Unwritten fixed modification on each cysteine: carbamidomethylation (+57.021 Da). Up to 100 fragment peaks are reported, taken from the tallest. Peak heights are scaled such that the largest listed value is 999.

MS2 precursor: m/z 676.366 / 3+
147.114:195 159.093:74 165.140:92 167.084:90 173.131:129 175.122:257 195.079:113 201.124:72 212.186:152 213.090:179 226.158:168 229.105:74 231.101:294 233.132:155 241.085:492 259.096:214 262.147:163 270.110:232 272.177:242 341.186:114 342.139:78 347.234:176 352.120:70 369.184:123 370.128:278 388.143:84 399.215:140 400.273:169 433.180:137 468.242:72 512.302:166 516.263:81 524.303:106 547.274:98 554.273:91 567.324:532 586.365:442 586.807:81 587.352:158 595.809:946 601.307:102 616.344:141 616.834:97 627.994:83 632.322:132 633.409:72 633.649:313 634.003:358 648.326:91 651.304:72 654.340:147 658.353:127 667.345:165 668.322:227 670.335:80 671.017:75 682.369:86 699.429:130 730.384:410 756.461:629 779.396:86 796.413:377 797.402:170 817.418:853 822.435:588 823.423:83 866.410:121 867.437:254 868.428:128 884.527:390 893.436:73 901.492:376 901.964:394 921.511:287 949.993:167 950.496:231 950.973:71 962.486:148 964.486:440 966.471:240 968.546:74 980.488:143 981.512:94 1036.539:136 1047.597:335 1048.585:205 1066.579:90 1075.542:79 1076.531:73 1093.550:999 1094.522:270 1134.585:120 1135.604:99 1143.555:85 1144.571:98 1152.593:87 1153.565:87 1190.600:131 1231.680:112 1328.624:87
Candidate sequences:
* KPPMIDNPSYQGIWKPR, firm
Formula: C93H143N25O24S
Intensity explained: 24%
Protein: Calnexin (CANX, P27824)
Order not shown by the fragments: P3-I5, I13-W14
Fragment annotation: {"159.093": "immonium W", "175.122": "y(1)", "226.158": "b(2)", "272.177": "y(2)", "400.273": "y(3)", "524.303": "y(8) 2+", "567.324": "b(5)", "616.344": "y(10) 2+", "682.369": "b(6)", "699.429": "y(5)", "756.461": "y(6)", "779.396": "b(7)-NH3", "796.413": "b(7)", "884.527": "y(7)", "949.993": "y(16) 2+", "950.496": "y(16) 2+ isotope", "962.486": "b(9)-H2O", "980.488": "b(9)", "1047.597": "y(8)", "1134.585": "y(9)", "1143.555": "b(10)", "1231.680": "y(10)", "1328.624": "b(12)"}

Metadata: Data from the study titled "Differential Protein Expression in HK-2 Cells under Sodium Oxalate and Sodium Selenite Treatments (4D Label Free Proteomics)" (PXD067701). The sample comes from Homo sapiens. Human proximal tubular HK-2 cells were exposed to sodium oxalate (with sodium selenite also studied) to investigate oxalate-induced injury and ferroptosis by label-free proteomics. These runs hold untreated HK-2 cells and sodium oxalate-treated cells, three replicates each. The sample: strain: HK-2; material: cells; treatment: sodium oxalate. The proteins underwent trypsin digestion. Note that the data were acquired on Q Exactive with HCD fragmentation.